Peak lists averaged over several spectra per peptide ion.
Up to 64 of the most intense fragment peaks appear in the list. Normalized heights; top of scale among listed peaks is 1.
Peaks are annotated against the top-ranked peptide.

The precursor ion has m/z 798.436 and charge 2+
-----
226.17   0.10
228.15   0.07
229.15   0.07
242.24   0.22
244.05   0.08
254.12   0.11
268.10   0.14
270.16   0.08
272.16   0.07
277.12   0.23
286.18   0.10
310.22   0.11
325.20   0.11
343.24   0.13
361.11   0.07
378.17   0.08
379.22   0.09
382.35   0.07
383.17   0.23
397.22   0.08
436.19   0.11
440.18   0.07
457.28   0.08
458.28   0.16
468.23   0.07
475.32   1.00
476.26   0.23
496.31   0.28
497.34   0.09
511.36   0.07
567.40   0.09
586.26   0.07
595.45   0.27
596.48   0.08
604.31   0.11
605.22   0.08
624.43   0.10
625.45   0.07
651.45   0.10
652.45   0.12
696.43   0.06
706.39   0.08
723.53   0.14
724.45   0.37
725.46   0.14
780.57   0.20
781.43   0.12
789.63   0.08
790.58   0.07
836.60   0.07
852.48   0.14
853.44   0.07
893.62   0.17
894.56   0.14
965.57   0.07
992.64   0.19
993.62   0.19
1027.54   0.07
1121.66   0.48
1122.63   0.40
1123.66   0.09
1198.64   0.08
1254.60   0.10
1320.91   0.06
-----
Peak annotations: 475.32 is y5 | 1121.66 is b11 | 1122.63 is b11 isotope | 476.26 is y5 isotope | 277.12 is y3 | 242.24 is a3 | 780.57 is b8 | 992.64 is b10 | 893.62 is b9 | 458.28 is y5-NH3 | 781.43 is b8 isotope | 604.31 is y6 | 651.45 is b7 | 457.28 is y5-H2O | 378.17 is y4 | 270.16 is b3 | 1198.64 is y12 | 789.63 is p-H2O++ | 586.26 is y6-H2O | 1027.54 is y10-NH3 | 361.11 is y4-NH3
Sequences that fit:
* GVLKPGVELVEPTSGN | confident
Modifications: none; Theoretical neutral mass: 1594.8566 Da; Explained intensity: 47%; Backbone bonds with an ion: 9 of 15; From protein: Cysteine synthase A (cysK, P0ABK5); Position in protein: 57-72; Order not fixed by the main ion series: G1-L3, P5-V7, S14-N16

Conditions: The sample analysed here came from Escherichia coli. Precursors were fragmented using HCD. Expect fragment mass errors of up to 0.5 m/z.